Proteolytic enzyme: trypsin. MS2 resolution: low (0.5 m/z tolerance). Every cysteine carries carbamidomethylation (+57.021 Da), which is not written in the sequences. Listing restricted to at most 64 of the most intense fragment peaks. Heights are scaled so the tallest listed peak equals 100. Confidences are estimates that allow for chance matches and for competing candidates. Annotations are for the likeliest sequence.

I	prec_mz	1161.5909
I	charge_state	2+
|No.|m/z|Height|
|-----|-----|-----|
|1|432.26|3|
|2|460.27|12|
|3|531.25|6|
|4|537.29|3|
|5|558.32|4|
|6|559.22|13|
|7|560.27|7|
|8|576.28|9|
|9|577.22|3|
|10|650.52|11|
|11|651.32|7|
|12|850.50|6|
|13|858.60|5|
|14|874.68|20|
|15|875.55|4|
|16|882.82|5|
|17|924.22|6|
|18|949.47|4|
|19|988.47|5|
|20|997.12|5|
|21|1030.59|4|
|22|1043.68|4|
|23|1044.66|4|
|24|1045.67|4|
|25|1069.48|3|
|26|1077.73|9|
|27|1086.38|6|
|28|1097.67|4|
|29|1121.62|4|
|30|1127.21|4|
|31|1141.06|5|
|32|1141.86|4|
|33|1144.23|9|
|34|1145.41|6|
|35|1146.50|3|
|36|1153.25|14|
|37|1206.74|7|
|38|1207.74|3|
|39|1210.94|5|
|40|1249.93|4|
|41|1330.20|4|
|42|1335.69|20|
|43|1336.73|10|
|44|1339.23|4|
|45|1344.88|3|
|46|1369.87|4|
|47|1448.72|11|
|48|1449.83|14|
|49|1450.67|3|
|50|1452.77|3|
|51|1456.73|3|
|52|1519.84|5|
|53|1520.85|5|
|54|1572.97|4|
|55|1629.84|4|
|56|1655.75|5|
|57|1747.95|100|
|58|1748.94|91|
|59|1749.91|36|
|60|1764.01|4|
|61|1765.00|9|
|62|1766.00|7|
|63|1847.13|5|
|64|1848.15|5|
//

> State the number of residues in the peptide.
A total of 21 residues.

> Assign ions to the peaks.
537.29 y5, 650.52 y6 +I, 850.50 y8 +TV, 949.47 y9 +V, 1077.73 y10 +Q, 1206.74 y11 +E, 1335.69 y12 +E, 1448.72 y13 +I, 1519.84 y14 +A, 1764.01 y16 +PM(ox), 460.27 b4, 559.22 b5 +V, 874.68 b8 +PM(ox)A, 1655.75 b15-NH3, 432.26 a4, 531.25 a5, 875.55 b8 M+1, 1207.74 y11 M+1, 1336.73 y12 M+1, 1520.85 y14 M+1

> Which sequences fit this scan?
(pyro)-QGQYVPM(ox)AIEEQVTVIYAGVK (confidence 99%)